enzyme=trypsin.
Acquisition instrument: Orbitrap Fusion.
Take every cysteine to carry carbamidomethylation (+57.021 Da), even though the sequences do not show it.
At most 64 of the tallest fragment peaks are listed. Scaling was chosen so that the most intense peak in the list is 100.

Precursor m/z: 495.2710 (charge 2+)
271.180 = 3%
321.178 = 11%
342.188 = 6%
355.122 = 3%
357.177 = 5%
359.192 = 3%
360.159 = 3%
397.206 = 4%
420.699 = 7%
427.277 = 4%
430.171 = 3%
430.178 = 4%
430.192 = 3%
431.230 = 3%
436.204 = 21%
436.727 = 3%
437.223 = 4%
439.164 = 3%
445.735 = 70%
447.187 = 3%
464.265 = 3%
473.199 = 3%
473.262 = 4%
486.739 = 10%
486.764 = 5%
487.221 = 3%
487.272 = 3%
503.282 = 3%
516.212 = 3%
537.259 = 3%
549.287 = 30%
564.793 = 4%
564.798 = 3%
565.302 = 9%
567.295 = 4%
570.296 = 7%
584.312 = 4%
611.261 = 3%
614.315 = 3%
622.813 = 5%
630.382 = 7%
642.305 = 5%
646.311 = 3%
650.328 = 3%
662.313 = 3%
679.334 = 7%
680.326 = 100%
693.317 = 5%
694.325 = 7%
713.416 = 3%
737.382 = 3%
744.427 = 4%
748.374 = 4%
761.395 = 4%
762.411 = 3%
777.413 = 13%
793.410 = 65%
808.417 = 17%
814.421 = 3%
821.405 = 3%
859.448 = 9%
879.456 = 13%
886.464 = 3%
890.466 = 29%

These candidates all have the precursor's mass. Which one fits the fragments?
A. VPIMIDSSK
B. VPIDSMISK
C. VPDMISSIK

A
In terms of matched b and y ions, the counts are 8 for A, 6 for B and 4 for C.

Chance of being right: 99%
Peak identities:
y3 321.178
int(MID) 360.159
y7(2+) 397.206
y4 436.204
y8-H2O(2+) 436.727
y8-NH3(2+) 437.223
y8(2+) 445.735
int(MIDS) 447.187
y5 549.287
int(PIMID) 570.296
y6-H2O 662.313
y6 680.326
y7 793.410
y8 890.466